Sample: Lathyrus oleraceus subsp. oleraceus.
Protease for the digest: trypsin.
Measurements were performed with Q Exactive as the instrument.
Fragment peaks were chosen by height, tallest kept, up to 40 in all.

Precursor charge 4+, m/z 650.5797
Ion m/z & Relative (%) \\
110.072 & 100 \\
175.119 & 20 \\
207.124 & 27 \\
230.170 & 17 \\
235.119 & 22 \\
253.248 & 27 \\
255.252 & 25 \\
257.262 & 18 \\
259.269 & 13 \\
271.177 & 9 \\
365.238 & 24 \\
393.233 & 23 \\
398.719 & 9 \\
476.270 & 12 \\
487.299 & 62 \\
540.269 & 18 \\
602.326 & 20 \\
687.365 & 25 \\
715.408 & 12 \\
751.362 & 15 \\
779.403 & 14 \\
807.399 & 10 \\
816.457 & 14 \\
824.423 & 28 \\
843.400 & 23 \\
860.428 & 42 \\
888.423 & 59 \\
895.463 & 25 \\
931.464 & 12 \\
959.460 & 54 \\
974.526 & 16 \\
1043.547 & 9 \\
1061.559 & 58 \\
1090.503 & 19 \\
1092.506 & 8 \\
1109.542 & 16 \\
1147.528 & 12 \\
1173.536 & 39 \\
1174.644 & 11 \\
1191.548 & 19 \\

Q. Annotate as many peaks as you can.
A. 110.072 -> imm. H, 175.119 -> y1, 207.124 -> PH-CO internal, 230.170 -> cleaved tag, 235.119 -> PH internal, 271.177 -> y2-NH3, 365.238 -> a1, 393.233 -> b1, 476.270 -> b2-CH4SO, 487.299 -> y4, 540.269 -> b2, 602.326 -> y5, 687.365 -> b4-CH4SO, 715.408 -> y6, 751.362 -> b4, 816.457 -> y7, 824.423 -> b5-CH4SO, 860.428 -> a5, 888.423 -> b5, 895.463 -> b6-CH4SO, 931.464 -> a6, 959.460 -> b6, 974.526 -> y9, 1043.547 -> y10-H2O, 1061.559 -> y10, 1090.503 -> b7, 1173.536 -> b8-H2O, 1174.644 -> y11, 1191.548 -> b8

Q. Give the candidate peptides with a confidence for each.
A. [TMT6plex]-YM[Oxidation]PNHAMTPHISGTTIDAQLR
P(correct): 0.99
Could also be: nothing close